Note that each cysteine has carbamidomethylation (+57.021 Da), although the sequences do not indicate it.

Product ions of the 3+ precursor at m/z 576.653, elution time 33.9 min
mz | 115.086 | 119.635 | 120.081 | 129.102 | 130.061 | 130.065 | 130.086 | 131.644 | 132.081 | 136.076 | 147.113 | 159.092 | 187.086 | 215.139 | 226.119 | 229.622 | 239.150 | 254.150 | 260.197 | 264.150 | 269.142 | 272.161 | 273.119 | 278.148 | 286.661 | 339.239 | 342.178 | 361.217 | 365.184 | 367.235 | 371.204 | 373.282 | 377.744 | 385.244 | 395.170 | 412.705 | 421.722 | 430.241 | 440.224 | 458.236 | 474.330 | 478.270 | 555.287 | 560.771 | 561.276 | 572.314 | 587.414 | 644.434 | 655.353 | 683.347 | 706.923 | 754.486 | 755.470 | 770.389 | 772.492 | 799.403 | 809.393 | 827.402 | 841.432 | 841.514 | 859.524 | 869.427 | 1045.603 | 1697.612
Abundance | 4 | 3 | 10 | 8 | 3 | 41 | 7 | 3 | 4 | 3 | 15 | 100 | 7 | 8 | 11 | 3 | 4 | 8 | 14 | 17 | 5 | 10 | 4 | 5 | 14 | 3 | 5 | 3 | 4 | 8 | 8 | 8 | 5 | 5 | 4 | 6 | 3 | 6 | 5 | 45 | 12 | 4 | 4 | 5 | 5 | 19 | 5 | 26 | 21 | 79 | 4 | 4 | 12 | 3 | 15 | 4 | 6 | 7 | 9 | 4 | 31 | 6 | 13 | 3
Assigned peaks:
- 147.113: y1 +K
- 260.197: y2 +L
- 373.282: y3 +L
- 474.330: y4 +T
- 587.414: y5 +L
- 644.434: y6 +G
- 772.492: y7 +Q
- 859.524: y8 +S
- 1045.603: y9 +W
- 371.204: b3 +VRD
- 458.236: b4 +S
- 229.622: b4²⁺
- 555.287: b5 +P
- 278.148: b5²⁺
- 683.347: b6 +Q
- 342.178: b6²⁺
- 869.427: b7 +W
- 129.102: y1-H2O
- 130.086: y1-NH3
- 754.486: y7-H2O
- 755.470: y7-NH3
- 377.744: y7-H2O²⁺
- 841.514: y8-H2O
- 239.150: b2-NH3
- 120.081: b2-NH3²⁺
- 440.224: b4-H2O
- 269.142: b5-H2O²⁺
- 430.241: a4
- 655.353: a6
- 841.432: a7
- 215.139: internal-LT
- 226.119: internal-PQ
- 254.150: internal-GLT-H2O
- 272.161: internal-GLT
- 273.119: internal-SQG
- 385.244: internal-GLTL
- 159.092: imm W
Best hit: VRDSPQWSQGLTLLK
Conf.: 99%
Modified residues: none | Molecular formula: C77H126N22O23 | Calculated mass: 1726.9366 Da | Share of listed intensity explained: 74% | Backbone bonds with an ion: 12 of 14 | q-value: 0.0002 | Observed mass: 1726.937 Da

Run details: The peptides result from digestion with trypsin. Tandem mass spectra were obtained on Q Exactive.